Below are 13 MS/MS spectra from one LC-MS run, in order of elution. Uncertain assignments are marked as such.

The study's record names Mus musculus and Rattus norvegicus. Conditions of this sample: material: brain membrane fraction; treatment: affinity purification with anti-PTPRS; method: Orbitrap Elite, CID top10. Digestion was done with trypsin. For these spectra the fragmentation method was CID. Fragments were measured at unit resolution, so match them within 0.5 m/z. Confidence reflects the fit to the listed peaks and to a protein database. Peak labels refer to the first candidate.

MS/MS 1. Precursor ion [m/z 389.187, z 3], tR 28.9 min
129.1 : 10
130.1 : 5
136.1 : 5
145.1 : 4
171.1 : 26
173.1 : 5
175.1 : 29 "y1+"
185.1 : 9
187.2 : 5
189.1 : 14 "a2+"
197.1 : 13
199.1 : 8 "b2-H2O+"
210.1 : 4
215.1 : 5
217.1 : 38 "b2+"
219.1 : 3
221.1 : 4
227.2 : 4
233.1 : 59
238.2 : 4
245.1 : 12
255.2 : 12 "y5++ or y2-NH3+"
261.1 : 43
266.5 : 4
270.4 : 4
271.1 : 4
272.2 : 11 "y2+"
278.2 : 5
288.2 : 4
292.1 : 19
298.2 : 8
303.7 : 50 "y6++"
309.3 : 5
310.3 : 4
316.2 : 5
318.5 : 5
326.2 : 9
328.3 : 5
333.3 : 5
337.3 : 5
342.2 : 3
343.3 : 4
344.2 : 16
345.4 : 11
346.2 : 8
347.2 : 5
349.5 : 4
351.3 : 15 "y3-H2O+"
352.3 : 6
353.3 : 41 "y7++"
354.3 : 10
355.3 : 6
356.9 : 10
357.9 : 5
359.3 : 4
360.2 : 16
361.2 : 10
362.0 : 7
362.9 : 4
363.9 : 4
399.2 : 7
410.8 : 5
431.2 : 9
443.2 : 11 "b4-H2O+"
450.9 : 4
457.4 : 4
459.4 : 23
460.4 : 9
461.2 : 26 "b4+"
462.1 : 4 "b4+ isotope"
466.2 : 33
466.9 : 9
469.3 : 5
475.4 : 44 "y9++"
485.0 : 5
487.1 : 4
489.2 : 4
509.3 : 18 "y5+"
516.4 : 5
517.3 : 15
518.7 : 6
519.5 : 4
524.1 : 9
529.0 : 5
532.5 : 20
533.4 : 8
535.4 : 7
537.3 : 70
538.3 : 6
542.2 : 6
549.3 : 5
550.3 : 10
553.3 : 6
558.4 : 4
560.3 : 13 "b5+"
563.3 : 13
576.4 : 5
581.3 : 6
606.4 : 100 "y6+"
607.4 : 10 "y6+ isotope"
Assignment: TDEDVPS[Dehydrated]APPR - strong, 90%
Modified residues: dehydration on S7; Elemental formula: C49H76N14O19; Measured neutral mass: 1164.539 Da

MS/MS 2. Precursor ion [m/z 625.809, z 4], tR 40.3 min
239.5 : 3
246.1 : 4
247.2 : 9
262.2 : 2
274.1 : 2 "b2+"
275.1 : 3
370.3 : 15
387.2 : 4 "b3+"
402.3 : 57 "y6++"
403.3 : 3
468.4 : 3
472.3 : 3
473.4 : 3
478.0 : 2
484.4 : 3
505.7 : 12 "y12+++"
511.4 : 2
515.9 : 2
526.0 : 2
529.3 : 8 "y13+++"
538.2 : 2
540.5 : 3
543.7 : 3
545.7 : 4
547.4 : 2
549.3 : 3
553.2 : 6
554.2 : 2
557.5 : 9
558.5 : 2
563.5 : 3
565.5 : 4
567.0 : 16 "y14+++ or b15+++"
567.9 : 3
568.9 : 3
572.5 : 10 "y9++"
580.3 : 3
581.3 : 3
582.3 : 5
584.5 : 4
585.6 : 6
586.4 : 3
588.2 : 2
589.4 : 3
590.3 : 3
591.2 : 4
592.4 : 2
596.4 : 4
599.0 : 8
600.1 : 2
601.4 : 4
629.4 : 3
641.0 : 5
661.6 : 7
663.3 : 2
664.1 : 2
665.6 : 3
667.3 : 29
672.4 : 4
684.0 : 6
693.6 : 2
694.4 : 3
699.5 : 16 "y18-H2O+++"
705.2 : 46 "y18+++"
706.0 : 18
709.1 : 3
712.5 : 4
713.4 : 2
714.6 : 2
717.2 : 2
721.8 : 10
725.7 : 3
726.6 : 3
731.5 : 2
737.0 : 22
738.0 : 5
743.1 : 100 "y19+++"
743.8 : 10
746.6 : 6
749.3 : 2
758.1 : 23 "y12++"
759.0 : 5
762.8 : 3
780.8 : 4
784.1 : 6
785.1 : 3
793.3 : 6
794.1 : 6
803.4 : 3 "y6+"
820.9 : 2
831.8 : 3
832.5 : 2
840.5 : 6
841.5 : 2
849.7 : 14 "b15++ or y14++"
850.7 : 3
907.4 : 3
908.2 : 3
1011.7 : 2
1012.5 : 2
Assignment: C[Carbamidomethyl]LLNN[Deamidated]ADLAPHHPKDPVEM[Oxidation]RR - weak, 55%; or C[Carbamidomethyl]LLN[Deamidated]NADLAPHHPKDPVEM[Oxidation]RR - weak, 40%
Measured neutral mass: 2499.207 Da

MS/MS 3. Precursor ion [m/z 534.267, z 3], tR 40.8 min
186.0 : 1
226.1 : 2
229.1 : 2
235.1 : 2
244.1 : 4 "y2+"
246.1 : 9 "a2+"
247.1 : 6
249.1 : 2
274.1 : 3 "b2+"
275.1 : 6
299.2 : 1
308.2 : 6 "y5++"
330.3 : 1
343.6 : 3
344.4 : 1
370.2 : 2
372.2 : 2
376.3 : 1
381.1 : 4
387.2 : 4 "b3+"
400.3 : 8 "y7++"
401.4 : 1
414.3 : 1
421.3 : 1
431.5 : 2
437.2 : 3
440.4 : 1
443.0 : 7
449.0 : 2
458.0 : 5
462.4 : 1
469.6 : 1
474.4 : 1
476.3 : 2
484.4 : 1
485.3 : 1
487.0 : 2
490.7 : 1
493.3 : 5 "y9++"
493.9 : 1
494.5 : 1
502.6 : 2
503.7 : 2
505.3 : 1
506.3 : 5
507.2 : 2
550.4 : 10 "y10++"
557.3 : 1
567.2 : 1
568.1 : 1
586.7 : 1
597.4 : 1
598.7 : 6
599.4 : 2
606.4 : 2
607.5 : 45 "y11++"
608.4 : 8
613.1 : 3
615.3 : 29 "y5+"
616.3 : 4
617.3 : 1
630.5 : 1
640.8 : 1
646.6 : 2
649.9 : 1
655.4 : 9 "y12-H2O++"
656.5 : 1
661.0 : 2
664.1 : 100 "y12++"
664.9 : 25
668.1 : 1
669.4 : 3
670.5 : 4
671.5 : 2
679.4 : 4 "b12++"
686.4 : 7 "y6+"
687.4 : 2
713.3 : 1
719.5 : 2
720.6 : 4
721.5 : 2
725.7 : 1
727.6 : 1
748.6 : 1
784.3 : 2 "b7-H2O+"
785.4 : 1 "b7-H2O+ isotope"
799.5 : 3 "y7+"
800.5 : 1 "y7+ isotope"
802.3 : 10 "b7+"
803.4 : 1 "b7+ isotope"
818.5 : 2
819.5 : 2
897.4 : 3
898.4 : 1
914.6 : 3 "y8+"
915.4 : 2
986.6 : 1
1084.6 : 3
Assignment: C[Carbamidomethyl]LLN[Deamidated]NADLAPHHPK - strong, 85%; or C[Carbamidomethyl]LLNN[Deamidated]ADLAPHHPK - very weak, 15%
Modified residues: carbamidomethylation on C1 and deamidation on N4; Elemental formula: C69H109N21O21S; Measured neutral mass: 1599.779 Da

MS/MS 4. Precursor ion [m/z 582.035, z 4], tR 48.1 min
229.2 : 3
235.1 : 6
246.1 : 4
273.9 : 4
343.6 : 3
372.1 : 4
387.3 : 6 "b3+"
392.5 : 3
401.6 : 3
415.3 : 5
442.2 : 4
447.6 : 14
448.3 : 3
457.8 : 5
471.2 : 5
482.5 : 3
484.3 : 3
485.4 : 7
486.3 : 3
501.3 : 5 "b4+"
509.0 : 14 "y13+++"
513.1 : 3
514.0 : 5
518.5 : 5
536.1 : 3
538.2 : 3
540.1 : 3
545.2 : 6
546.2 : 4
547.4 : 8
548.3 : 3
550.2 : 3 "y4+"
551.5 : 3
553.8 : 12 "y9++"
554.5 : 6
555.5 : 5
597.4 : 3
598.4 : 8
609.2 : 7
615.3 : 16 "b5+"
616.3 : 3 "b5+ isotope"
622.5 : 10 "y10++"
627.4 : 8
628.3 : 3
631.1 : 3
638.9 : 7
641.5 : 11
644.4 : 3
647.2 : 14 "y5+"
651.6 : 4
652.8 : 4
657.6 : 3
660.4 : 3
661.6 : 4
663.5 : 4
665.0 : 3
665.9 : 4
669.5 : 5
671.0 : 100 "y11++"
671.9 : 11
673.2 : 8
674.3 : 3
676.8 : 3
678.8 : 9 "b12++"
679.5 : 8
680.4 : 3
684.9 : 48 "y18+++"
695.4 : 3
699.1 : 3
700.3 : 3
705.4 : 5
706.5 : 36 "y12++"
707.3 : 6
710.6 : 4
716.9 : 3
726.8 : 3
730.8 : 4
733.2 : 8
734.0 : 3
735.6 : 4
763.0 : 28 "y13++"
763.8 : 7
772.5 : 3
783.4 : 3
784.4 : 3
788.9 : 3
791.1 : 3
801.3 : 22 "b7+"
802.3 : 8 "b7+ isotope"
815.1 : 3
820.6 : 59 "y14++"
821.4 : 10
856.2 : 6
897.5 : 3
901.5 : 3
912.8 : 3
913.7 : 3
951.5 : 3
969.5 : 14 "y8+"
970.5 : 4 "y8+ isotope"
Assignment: C[Carbamidomethyl]LLNNADLAPHHPKD[Dehydrated]PVEM[Oxidation]R - strong, 85%
Modified residues: carbamidomethylation on C1, dehydration on D15 and oxidation on M19; Elemental formula: C99H157N31O30S2; Measured neutral mass: 2324.111 Da

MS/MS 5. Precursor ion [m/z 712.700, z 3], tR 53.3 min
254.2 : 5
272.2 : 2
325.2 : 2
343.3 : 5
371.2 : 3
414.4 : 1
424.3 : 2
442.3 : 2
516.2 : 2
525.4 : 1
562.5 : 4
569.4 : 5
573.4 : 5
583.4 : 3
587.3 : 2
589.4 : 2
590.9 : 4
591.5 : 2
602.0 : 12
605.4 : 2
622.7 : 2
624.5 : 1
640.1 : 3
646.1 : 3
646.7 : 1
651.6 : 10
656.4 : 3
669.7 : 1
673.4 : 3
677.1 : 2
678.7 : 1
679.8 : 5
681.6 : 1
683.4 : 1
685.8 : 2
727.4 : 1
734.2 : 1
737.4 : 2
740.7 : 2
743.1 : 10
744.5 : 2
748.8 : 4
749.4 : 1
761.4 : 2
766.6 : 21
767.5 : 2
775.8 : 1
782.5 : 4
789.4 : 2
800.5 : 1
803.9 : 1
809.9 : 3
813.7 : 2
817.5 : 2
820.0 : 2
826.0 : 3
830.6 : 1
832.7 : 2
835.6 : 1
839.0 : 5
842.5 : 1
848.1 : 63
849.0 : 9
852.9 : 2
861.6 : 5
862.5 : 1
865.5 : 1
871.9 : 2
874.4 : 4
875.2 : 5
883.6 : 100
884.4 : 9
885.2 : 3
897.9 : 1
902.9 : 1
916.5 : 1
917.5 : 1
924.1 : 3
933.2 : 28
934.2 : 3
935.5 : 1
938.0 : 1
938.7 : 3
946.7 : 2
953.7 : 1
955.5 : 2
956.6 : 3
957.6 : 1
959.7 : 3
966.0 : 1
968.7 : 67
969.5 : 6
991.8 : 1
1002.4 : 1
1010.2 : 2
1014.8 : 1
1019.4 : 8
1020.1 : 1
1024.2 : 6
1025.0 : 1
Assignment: none found
Measured neutral mass: 2135.078 Da

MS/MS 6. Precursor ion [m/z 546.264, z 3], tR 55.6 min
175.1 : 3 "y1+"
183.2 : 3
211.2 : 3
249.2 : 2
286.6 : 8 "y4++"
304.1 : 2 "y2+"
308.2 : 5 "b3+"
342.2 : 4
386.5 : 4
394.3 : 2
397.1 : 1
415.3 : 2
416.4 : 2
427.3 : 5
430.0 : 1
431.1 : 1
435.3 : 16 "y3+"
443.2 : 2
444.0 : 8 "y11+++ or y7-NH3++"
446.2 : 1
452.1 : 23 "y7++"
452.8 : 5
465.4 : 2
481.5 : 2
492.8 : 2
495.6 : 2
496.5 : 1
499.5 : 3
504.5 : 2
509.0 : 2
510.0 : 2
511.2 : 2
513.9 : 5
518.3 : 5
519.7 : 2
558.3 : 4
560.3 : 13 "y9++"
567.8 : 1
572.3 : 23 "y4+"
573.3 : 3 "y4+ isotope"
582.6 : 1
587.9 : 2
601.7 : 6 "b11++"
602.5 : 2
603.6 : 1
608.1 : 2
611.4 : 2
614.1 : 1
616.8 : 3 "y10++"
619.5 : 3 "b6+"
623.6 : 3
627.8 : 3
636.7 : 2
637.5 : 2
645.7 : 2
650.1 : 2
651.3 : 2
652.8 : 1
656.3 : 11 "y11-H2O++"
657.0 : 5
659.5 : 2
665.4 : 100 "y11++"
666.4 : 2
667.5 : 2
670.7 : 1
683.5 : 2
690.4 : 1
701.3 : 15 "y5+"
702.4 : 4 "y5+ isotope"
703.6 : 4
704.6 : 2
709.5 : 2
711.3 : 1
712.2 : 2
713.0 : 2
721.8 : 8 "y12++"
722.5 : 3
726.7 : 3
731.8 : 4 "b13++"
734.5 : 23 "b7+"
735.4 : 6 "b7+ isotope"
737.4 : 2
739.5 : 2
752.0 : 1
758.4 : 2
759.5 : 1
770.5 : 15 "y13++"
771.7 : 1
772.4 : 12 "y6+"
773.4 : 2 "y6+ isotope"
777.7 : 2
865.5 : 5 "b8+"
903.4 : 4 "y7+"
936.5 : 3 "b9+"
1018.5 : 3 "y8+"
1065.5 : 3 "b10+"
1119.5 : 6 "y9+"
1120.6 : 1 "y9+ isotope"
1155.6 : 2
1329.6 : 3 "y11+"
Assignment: PPIPITDMAEHMER - very strong, 99%
Modified residues: none; Elemental formula: C70H113N19O22S2; Measured neutral mass: 1635.770 Da; Specificity: one end was not made by the enzyme

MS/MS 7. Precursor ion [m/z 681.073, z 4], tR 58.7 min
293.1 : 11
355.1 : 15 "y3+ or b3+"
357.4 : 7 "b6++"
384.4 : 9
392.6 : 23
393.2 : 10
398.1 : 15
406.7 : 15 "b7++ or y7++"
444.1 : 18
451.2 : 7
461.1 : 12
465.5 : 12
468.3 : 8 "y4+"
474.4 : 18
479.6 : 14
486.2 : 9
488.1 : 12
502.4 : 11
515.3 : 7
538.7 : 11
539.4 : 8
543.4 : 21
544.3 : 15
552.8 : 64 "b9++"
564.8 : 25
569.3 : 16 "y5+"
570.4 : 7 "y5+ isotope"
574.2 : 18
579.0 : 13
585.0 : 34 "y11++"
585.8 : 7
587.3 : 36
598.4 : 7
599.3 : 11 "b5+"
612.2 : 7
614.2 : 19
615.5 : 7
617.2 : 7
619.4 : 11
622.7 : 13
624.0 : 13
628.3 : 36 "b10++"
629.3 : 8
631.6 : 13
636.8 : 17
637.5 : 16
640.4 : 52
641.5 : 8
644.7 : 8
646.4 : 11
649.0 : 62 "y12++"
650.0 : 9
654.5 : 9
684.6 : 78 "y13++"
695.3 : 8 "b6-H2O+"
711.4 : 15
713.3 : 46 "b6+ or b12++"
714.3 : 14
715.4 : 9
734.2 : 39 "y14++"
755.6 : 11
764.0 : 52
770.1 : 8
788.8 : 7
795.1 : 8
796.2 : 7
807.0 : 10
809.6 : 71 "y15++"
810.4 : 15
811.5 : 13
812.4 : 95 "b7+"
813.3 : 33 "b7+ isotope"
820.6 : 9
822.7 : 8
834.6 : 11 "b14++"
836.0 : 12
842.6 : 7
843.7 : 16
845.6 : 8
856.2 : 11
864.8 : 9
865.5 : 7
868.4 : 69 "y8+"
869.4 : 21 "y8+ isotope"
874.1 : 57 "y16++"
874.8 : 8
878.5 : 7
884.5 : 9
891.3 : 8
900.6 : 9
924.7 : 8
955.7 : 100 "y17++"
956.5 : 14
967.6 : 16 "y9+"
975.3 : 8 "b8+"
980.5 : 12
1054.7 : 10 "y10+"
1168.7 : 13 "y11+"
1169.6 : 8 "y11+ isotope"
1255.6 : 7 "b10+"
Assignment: TPRDENVYEC[Trioxidation]VAQNSVGEITIHAK - strong, 90%
Modified residues: trioxidation on C10; Elemental formula: C113H181N33O43S; Protein: Receptor-type tyrosine-protein phosphatase S (Ptprs, B0V2N1); Measured neutral mass: 2720.263 Da

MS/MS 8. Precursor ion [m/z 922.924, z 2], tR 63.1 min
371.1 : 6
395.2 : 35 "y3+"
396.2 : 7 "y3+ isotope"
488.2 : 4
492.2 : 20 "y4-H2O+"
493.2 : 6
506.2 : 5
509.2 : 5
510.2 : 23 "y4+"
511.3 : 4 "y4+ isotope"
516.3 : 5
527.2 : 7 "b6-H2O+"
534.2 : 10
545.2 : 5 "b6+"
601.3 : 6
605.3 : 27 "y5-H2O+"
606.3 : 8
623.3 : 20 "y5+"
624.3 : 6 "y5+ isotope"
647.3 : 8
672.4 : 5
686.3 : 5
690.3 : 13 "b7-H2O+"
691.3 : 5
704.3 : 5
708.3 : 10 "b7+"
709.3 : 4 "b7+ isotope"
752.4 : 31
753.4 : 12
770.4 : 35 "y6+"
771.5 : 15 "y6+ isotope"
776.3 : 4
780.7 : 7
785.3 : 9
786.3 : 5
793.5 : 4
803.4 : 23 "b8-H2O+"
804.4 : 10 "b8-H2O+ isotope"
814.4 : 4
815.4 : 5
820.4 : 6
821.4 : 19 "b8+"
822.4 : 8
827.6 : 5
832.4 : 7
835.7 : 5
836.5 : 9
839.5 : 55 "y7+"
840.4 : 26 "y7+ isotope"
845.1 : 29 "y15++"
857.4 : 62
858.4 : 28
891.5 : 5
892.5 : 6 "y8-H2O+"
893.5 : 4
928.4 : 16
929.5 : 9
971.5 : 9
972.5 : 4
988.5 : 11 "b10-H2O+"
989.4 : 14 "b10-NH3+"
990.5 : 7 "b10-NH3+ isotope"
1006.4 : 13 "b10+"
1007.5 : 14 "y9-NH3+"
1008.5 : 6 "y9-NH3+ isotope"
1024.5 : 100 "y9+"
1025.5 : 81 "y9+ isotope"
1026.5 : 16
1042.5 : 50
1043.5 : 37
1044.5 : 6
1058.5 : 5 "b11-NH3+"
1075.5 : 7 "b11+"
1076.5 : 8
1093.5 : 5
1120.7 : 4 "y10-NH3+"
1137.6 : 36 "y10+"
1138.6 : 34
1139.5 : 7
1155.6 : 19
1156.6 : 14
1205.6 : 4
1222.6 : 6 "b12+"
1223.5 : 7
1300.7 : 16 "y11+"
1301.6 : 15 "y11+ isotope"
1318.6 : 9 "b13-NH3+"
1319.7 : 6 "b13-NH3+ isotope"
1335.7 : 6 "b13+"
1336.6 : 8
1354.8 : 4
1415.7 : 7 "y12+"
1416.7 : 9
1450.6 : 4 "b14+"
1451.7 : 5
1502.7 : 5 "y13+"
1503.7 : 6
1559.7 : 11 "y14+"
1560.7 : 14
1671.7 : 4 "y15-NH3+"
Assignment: GVEGSDYINAS[Dehydrated]FIDGYR - weak, 45%; or GVEGSD[Dehydrated]YINASFIDGYR - very weak, 15%; or GVEGSD[Dehydrated]YINASFLDGYR - very weak, 15%
Measured neutral mass: 1843.833 Da

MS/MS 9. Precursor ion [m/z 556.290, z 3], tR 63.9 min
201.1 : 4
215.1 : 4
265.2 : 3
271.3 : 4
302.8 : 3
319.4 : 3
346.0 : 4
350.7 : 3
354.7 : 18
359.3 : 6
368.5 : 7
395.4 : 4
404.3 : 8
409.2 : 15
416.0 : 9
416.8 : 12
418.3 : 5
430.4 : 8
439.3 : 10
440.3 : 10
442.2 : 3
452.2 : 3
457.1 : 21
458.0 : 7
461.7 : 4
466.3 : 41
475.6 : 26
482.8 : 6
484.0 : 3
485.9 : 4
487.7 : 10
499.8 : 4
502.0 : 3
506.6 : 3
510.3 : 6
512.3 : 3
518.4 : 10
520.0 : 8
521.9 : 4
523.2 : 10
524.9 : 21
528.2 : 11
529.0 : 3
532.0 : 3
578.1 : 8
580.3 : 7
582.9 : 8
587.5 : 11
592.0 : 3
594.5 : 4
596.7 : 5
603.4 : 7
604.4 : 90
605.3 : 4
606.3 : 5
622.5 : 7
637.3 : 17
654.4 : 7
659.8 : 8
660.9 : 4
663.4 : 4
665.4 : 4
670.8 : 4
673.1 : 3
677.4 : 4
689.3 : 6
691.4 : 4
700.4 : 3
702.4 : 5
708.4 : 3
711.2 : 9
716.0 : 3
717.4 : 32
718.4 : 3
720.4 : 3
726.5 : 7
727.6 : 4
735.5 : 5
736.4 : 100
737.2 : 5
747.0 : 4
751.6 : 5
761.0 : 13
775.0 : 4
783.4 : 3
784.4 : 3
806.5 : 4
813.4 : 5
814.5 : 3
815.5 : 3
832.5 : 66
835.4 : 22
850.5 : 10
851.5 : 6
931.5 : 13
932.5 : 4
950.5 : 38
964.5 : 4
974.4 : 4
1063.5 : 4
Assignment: none found
Measured neutral mass: 1665.848 Da

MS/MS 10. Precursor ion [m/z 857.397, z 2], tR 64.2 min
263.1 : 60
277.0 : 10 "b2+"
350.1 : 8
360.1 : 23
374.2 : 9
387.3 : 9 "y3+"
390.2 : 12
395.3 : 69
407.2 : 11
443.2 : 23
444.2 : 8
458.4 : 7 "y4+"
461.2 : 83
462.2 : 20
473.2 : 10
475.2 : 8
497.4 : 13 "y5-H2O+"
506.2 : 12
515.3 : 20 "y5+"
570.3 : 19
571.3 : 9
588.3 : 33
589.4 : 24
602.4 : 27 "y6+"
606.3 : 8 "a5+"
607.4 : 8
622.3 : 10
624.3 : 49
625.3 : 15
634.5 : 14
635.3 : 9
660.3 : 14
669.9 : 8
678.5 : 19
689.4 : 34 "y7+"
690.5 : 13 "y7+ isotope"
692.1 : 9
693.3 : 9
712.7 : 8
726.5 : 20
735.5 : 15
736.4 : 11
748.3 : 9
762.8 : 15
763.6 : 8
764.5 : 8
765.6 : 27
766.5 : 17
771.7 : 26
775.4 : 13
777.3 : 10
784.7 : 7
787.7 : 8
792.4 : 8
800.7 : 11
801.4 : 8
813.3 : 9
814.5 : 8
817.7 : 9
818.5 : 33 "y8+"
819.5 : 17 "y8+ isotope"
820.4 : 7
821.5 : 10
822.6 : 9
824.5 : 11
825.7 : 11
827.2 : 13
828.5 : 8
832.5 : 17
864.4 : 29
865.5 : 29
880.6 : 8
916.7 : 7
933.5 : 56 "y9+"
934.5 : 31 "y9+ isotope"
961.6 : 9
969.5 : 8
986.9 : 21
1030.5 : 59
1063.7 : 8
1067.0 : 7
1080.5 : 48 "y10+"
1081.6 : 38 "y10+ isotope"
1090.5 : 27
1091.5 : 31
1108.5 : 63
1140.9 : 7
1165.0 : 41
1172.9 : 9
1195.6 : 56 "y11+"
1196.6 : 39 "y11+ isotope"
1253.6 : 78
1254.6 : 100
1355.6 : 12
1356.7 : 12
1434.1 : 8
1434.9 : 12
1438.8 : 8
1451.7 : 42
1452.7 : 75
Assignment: FET[Formyl]IDFDESSGAVLR - very weak, 20%; or [Formyl]-FETIDFDESSGAVLR - very weak, 5%
Measured neutral mass: 1712.779 Da

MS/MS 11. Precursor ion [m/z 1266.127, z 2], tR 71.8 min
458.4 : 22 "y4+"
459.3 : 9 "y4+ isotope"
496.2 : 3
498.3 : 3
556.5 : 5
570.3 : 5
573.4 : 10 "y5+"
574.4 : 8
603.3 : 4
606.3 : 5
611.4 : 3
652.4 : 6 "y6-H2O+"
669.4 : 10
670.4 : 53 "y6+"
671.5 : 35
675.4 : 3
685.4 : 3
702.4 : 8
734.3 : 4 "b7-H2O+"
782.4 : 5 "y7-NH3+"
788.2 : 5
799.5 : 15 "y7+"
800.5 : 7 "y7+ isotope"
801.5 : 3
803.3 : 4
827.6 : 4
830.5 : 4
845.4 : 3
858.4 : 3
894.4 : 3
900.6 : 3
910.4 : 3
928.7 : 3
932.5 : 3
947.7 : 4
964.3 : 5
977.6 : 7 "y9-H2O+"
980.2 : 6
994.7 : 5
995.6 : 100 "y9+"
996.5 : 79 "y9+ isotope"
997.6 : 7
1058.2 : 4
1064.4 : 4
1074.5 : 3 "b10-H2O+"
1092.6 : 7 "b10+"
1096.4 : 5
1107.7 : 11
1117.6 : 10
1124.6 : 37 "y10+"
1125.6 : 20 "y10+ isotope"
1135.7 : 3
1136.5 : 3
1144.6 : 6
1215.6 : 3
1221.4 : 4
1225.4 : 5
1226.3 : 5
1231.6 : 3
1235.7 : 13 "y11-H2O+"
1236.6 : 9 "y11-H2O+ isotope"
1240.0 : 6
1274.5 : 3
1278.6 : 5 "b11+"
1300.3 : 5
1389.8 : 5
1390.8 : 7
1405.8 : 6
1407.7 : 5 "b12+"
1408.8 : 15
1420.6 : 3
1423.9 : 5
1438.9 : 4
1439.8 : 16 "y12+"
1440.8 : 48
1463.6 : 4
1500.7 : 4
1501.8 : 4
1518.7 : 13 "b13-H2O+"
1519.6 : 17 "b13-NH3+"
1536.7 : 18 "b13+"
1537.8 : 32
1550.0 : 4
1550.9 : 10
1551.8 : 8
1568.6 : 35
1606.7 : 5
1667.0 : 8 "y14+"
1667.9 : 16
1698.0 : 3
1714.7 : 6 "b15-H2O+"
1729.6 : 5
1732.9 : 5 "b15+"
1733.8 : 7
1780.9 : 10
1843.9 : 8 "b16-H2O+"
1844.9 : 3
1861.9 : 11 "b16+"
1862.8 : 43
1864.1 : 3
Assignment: MLSATTM[Oxidation]IVQWEEPVEPN[Deamidated]GLIR - weak, 55%; or M[Oxidation]LSATTMIVQWEEPVEPN[Deamidated]GLIR - weak, 40%
Measured neutral mass: 2530.239 Da

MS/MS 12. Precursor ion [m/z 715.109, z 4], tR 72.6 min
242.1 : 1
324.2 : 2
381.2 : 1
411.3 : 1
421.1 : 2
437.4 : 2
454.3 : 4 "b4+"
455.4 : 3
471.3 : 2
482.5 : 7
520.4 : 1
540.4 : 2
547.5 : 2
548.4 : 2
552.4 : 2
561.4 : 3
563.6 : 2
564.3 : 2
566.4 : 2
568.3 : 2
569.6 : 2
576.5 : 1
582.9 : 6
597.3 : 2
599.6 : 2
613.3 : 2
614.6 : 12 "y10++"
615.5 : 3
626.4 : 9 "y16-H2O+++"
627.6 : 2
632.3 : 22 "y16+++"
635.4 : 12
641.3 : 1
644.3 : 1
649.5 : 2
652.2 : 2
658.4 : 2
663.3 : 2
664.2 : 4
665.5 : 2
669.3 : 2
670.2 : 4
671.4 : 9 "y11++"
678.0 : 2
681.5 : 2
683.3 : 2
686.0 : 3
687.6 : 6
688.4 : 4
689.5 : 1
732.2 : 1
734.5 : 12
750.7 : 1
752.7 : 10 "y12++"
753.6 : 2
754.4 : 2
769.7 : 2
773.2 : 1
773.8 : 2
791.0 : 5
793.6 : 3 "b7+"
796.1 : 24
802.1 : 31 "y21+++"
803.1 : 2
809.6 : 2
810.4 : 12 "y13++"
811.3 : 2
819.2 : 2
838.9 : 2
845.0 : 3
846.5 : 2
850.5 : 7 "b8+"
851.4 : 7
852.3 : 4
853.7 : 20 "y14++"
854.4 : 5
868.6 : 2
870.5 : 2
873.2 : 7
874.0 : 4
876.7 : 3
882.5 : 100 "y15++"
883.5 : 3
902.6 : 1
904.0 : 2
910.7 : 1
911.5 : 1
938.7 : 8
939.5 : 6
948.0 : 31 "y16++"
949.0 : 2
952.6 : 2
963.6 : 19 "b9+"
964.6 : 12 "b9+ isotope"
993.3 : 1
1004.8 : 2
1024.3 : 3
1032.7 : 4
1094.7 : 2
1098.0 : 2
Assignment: VILQPLEGIMGSDYIN[Deamidated]ANYVDGYRR - weak, 55%; or VILQPLEGIMGSDYINAN[Deamidated]YVDGYRR - very weak, 35%
Measured neutral mass: 2856.407 Da

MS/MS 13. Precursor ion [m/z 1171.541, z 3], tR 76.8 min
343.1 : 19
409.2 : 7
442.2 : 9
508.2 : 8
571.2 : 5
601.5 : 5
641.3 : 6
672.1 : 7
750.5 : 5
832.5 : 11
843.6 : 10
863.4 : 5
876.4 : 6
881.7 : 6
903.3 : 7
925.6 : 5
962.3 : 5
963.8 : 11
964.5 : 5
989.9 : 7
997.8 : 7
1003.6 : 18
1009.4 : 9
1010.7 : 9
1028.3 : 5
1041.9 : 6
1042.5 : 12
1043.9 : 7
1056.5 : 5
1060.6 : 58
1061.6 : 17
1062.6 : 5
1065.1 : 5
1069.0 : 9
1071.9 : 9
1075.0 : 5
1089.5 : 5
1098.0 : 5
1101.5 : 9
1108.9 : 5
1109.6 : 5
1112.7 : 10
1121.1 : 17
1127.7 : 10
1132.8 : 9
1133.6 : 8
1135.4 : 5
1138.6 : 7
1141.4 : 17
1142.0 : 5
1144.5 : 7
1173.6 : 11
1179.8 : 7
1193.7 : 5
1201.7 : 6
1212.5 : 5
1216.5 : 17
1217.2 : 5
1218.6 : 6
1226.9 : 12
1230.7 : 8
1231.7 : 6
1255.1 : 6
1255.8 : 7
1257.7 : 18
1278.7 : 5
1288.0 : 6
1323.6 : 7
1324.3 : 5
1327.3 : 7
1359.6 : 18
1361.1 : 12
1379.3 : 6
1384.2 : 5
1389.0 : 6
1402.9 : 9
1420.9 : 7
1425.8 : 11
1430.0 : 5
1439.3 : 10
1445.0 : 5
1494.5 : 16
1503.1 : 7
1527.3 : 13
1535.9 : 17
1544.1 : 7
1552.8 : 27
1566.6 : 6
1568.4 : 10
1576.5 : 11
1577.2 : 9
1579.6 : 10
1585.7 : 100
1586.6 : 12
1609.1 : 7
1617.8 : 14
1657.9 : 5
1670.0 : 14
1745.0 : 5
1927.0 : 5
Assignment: no reliable match
Measured neutral mass: 3511.601 Da